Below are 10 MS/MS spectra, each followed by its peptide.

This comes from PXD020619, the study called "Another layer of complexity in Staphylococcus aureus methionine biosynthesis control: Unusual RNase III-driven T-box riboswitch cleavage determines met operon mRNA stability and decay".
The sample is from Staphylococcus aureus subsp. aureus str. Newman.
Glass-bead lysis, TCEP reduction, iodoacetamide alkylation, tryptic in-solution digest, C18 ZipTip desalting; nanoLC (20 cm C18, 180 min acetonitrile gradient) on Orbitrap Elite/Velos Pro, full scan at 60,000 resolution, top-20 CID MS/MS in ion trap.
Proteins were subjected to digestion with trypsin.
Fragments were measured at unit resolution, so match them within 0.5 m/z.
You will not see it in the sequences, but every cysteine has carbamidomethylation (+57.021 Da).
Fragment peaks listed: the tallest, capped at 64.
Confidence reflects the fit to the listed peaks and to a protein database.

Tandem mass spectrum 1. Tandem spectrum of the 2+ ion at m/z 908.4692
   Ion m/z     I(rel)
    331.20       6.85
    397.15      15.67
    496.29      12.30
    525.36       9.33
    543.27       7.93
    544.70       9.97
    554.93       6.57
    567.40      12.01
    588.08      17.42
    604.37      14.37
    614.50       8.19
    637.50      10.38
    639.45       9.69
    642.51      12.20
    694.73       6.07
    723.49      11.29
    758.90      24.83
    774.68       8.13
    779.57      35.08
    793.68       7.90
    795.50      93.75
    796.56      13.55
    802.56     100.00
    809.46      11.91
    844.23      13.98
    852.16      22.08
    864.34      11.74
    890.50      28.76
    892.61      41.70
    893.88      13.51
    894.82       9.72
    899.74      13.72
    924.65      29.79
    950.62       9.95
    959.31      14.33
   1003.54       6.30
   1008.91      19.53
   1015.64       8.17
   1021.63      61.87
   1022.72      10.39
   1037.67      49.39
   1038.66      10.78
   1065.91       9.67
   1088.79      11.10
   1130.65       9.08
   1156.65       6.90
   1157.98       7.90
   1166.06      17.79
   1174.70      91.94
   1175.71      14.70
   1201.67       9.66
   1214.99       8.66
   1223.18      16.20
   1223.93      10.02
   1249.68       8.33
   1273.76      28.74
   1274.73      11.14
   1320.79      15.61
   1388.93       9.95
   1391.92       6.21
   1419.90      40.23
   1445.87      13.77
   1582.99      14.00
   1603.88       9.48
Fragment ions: y4 496.29, y5 567.40, y7 795.50, y8 924.65, y9 1037.67, y10 1174.70, y10^2+ 588.08, y11 1273.76, y11^2+ 637.50, y12 1388.93, y13 1445.87, y13^2+ 723.49, y14^2+ 758.90, y15 1603.88, y15^2+ 802.56, y16^2+ 852.16, b6 543.27, b7 642.51, b8 779.57, b9 892.61, b10 1021.63, b12 1249.68, b13 1320.79, b14 1419.90, b15 1582.99, y10-H2O 1156.65, y15-H2O^2+ 793.68, b6-H2O 525.36, b10-H2O 1003.54, a7 614.50, a14 1391.92, parent-H2O^2+ 899.74, y7 iso1 796.56, b10 iso1 1022.72, y9 iso1 1038.66, y10 iso1 1175.71, y11 iso1 1274.73
Call: IVSAGDVHLEPMAVYSK [near certain]
Molecular formula: C81H130N20O25S; Protein: Lipoprotein (NWMN_0782, A0A0H3K6X5); Residues the ladder does not order: P11-M12, S16-K17

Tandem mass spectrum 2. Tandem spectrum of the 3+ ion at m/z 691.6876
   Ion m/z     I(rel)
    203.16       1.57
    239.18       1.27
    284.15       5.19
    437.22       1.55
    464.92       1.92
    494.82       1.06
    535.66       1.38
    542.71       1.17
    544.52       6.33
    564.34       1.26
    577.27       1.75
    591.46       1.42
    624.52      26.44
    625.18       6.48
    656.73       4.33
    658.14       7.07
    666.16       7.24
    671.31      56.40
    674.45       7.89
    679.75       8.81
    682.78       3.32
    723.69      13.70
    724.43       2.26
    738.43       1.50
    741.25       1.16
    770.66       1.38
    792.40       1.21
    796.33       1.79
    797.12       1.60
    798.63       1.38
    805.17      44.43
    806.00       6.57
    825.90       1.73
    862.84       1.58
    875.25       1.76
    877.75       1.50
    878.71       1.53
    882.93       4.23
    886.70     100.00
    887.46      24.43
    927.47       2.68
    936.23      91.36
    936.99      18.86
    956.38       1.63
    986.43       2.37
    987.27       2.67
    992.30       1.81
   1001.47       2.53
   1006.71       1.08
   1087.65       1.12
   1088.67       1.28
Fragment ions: y10^2+ 544.52, y12^2+ 666.16, y13^2+ 723.69, y14^2+ 805.17, y15^2+ 886.70, y16^2+ 936.23, y16^3+ 624.52, b8 986.43, b3-H2O 284.15
Call: TTVYYDQDVKTDALQGKK [very likely]
Molecular formula: C91H145N23O32; Protein: Ketol-acid reductoisomerase (NADP(+)) (ilvC, A6QIQ2); Residues the ladder does not order: Q7-D8, V9-K18

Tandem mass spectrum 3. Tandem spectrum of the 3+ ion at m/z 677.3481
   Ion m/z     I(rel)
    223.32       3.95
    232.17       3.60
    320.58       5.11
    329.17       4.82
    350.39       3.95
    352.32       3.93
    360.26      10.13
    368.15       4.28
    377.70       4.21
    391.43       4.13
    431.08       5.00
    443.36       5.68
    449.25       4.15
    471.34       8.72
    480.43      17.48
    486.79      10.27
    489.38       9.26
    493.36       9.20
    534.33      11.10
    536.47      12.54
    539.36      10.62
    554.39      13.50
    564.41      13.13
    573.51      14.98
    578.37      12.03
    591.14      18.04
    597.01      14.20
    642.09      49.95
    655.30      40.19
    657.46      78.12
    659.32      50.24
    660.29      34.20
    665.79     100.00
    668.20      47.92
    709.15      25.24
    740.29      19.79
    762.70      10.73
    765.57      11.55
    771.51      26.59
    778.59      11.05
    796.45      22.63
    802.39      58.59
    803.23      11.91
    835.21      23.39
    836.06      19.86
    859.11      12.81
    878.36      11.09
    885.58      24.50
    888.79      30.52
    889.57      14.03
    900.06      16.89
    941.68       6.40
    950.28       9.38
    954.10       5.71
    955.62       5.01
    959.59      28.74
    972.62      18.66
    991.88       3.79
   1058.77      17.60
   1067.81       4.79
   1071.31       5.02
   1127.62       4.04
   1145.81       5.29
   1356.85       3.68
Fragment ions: y2 232.17, y3 360.26, y4 489.38, y6 657.46, y7 771.51, y8 885.58, y8^2+ 443.36, y9 972.62, y9^2+ 486.79, y10^2+ 536.47, y17^3+ 597.01, b8 796.45, b9 959.59, b9^2+ 480.43, b10 1058.77, b11 1145.81, b11^2+ 573.51, b17^2+ 900.06, y9-NH3 955.62, y13-H2O^2+ 709.15, b6-H2O 578.37, b8-H2O 778.59, b9-H2O 941.68, b13-NH3 1356.85, b15-H2O^2+ 762.70, y4-H2O or b9-H2O^2+ 471.34, b11-H2O^2+ or y16^3+ 564.41
Call: ELPKGATVYVSNNPAEQGR [near certain]
Molecular formula: C87H140N26O30; Protein: Lipoprotein (NWMN_0782, A0A0H3K6X5); Residues the ladder does not order: E1-L2, P3-V8, P14-A15, G18-R19

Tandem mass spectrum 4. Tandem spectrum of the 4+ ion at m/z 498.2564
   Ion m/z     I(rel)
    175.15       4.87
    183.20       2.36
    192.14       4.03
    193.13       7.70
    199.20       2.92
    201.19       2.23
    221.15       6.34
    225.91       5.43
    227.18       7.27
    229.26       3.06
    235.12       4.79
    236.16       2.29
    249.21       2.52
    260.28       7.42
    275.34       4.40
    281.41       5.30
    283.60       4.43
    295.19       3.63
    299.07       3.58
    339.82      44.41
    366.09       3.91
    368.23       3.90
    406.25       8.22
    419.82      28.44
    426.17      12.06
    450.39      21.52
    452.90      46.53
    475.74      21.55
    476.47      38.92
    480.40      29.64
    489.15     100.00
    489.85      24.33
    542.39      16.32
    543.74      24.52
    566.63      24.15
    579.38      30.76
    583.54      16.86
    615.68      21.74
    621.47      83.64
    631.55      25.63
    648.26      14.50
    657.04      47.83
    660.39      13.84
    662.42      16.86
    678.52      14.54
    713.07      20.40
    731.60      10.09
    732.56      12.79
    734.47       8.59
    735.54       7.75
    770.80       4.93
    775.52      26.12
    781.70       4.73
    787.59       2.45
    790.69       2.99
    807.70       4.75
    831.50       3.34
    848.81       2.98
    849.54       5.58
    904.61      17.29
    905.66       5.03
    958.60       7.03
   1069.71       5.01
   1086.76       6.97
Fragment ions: y1 175.15, y3 450.39, y3^2+ 225.91, y4 579.38, y5 678.52, y5^2+ 339.82, y7 904.61, y7^2+ 452.90, y10^2+ 631.55, y11^2+ 713.07, y11^3+ 475.74, y12^2+ 781.70, y15^3+ 621.47, b9 1086.76, b9^2+ 543.74, b11^2+ 657.04, y5-H2O 660.39, b10-H2O^2+ or y14^3+ 583.54, y7 iso1 905.66
Call: KNSVHYEEVPEVEFKR [near certain]
Molecular formula: C89H136N24O28; Protein: Uncharacterized protein (NWMN_0115, A0A0H3K6D1); Residues the ladder does not order: N2-V4, E7-V9, P10-E11, F14-K15

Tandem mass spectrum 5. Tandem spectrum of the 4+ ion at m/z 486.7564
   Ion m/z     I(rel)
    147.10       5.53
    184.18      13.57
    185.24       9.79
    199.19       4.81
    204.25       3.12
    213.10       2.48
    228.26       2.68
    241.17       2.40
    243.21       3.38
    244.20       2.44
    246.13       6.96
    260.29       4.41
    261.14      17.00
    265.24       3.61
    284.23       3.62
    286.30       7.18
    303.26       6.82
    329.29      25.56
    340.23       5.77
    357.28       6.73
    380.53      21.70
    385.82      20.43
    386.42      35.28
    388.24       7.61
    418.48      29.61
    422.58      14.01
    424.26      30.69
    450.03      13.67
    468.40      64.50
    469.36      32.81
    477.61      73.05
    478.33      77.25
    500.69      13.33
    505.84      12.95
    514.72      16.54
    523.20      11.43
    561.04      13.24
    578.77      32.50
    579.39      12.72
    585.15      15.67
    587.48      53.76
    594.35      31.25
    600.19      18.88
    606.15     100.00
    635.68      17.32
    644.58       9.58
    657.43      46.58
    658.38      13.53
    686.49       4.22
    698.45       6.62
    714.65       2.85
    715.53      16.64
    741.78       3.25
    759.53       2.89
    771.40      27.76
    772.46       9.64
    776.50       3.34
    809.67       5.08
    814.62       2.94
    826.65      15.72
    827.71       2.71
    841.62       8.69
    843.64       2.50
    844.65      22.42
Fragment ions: y1 147.10, y2 246.13, y6 657.43, y6^2+ 329.29, y7 771.40, y7^2+ 386.42, y11^2+ 594.35, y17^3+ 606.15, b8 844.65, b10^2+ 523.20, b11^2+ 587.48, b12^2+ 644.58, y2-H2O 228.26, b17^3+ or y17-H2O^3+ 600.19, y6 iso1 658.38, y7 iso1 772.46
Call: KGNRPGFSNSKNPDQAVK [near certain]
Molecular formula: C82H134N28O27; Protein: D-aminoacyl-tRNA deacylase (dtd, A6QHH5); Residues the ladder does not order: G2-F7, N9-S10, P13-A16

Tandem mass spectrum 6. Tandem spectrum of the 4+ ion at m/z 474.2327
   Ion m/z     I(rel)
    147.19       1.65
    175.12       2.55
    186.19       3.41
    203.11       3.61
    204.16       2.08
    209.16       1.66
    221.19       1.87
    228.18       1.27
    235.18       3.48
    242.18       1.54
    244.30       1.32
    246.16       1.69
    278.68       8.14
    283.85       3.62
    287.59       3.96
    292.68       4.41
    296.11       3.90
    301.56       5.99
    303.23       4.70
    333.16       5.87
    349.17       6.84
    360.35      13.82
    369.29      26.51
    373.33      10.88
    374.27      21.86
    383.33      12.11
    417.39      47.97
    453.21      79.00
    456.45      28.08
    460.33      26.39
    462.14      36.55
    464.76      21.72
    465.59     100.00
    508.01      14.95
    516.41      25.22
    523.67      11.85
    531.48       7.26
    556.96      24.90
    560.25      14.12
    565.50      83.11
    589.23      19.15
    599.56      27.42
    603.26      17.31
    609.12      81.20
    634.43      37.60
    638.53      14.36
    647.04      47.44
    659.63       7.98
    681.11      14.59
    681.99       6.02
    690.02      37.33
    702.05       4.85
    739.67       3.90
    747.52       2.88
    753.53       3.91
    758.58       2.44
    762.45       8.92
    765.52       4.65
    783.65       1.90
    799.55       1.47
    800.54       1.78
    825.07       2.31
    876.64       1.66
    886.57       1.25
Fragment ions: y3 303.23, y4 417.39, y5 516.41, y8 886.57, y9^2+ 508.01, y10^2+ 565.50, y11^2+ 647.04, y12^3+ 465.59, y14^3+ 560.25, y15^3+ 603.26, b6^2+ 383.33, b11^2+ 690.02, b11^3+ 460.33, b12^2+ 739.67, b14^2+ 825.07
Call: SEHFTYDKNQQVNGVK [near certain]
Molecular formula: C82H124N24O28; Protein: Aerobic glycerol-3-phosphate dehydrogenase (glpD, Q99UH2); Residues the ladder does not order: H3-F4, N9-Q11, V15-K16

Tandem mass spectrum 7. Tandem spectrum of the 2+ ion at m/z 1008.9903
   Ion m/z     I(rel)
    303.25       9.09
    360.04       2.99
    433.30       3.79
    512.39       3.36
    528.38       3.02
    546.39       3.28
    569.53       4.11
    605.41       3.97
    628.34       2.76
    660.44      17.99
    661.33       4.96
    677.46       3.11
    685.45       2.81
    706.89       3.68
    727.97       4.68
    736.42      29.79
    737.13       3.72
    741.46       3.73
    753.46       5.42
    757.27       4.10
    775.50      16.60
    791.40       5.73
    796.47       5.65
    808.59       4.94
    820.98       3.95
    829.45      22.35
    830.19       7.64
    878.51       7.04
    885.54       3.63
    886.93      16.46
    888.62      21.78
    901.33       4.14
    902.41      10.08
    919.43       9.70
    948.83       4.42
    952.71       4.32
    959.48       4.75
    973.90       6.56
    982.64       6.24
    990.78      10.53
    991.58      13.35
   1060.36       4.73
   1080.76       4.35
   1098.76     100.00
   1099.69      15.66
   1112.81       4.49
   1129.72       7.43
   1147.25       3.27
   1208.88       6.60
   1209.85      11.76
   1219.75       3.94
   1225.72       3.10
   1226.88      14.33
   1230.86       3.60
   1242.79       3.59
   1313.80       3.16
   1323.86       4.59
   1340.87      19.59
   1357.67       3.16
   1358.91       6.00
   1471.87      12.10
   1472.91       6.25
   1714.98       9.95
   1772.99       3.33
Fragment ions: y2 303.25, y5 660.44, y6 775.50, y7 888.62, y9 1098.76, y10 1226.88, y11 1340.87, y12 1471.87, y12^2+ 736.42, y14^2+ 829.45, y15 1772.99, y15^2+ 886.93, y16^2+ 952.71, b5 546.39, b6 677.46, b7 791.40, b8 919.43, b10 1129.72, b11 1242.79, b12 1357.67, b15 1714.98, y9-H2O 1080.76, y10-H2O 1208.88, y10-NH3 1209.85, y11-NH3 1323.86, b5-H2O 528.38, b8-NH3 902.41, b11-NH3 1225.72, y5 iso1 661.33, y9 iso1 1099.69, y12 iso1 1472.91
Call: LMDADMNQPILDELDKR [near certain]
Molecular formula: C84H141N23O30S2; Protein: Coenzyme A disulfide reductase (cdr, A6QFI1); Residues the ladder does not order: A4-D5, P9-I10, E13-D15, K16-R17

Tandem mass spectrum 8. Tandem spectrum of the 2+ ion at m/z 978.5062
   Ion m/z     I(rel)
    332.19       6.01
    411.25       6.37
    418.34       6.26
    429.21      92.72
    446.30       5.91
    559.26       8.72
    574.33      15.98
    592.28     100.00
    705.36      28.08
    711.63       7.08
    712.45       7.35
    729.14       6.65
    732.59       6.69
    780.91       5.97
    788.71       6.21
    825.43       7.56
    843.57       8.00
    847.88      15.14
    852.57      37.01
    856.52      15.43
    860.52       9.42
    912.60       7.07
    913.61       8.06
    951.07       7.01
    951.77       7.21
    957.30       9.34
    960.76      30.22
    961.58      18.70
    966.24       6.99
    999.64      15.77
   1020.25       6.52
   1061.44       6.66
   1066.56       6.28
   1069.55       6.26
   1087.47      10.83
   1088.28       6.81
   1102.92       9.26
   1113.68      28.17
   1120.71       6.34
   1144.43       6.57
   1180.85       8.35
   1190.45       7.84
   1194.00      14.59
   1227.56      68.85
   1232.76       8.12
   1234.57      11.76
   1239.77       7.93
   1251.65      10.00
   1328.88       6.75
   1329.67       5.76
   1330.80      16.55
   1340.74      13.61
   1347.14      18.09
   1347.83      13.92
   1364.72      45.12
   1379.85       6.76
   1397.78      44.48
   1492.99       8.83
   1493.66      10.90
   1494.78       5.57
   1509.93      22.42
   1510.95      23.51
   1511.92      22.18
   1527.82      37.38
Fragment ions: y4 429.21, y5 592.28, y6 705.36, y7 852.57, y8 999.64, y9 1113.68, y10 1227.56, y11 1340.74, y12 1397.78, y15^2+ 856.52, b5 559.26, b8 843.57, b9 957.30, b11 1251.65, b12 1364.72, b13 1527.82, y4-H2O 411.25, y5-H2O 574.33, y12-H2O 1379.85, b7-H2O 711.63, b7-NH3 712.45, b8-H2O 825.43, b10-NH3 1087.47, b11-NH3 1234.57, b12-NH3 1347.83, b13-H2O 1509.93, b10-NH3 iso1 1088.28
Call: IMSLNGLNNFFIYPGQK [near certain]
Molecular formula: C91H138N22O24S; Residues the ladder does not order: I1-M2, S3-N5, P14-K17

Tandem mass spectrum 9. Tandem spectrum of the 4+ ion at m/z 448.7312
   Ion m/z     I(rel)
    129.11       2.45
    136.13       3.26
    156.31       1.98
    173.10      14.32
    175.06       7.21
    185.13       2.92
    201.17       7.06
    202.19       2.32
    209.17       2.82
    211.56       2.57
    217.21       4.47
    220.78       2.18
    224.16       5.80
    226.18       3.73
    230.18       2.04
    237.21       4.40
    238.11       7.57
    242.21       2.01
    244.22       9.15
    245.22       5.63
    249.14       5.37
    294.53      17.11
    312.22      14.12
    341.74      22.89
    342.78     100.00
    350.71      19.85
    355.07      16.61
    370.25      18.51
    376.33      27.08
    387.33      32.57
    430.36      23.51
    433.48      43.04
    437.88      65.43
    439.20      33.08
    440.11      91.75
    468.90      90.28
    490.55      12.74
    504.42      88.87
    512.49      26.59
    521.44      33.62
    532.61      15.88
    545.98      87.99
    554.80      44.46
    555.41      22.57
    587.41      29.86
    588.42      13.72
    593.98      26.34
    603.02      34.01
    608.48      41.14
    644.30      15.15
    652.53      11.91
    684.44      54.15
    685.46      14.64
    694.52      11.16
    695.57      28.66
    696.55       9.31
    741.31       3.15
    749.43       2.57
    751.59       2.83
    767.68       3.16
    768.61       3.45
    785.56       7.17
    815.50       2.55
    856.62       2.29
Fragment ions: y1 175.06, y2 312.22, y3^2+ 220.78, y4 587.41, y5 684.44, y5^2+ 342.78, y6 785.56, y7 856.62, y9^2+ 521.44, y10^2+ 603.02, b2 237.21, b6 751.59, b6^2+ 376.33, b7^2+ 433.48, b8^2+ 468.90, b9^2+ 504.42, b10^2+ 554.80, y9-H2O^2+ 512.49, y10-H2O^2+ 593.98, b10-H2O^2+ 545.98, a2 209.17, y4^2+ or b5^2+ 294.53, y3 or y11^3+ 440.11, Y immonium 136.13, y5 iso1 685.46
Call: HVTHLYNAATPFQHR [near certain]
Molecular formula: C81H118N26O21; Protein: N-acetylglucosamine-6-phosphate deacetylase (nagA, A0A0H3K7G5); Residues the ladder does not order: H1-V2, T3-L5

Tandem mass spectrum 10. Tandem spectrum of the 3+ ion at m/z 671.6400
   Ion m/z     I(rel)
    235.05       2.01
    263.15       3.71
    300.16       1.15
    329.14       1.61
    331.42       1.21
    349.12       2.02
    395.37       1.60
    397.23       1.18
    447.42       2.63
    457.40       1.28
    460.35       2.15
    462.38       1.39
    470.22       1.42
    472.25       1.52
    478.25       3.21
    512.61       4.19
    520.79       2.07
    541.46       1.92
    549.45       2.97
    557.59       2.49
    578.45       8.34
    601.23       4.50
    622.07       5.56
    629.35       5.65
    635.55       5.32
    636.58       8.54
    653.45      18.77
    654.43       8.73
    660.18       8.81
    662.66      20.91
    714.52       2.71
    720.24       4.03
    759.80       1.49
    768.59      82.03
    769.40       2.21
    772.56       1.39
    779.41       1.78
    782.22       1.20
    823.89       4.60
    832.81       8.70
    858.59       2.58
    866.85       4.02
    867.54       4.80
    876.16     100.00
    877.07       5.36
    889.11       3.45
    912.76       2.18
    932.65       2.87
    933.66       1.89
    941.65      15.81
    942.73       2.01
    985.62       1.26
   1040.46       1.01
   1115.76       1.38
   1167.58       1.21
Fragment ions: y7^2+ 447.42, y13^2+ 768.59, y14^2+ 832.81, y15^2+ 876.16, y16^2+ 941.65, b2 263.15, b4 478.25, y15-H2O^3+ 578.45, b6-NH3 629.35, a2 235.05
Call: MMSQPADTEEGRIEQYK [very likely]
Molecular formula: C83H133N23O31S2; Protein: Uncharacterized hydrolase SAV2581 (SAV2581, Q99R57); Residues the ladder does not order: P5-E10, G11-K17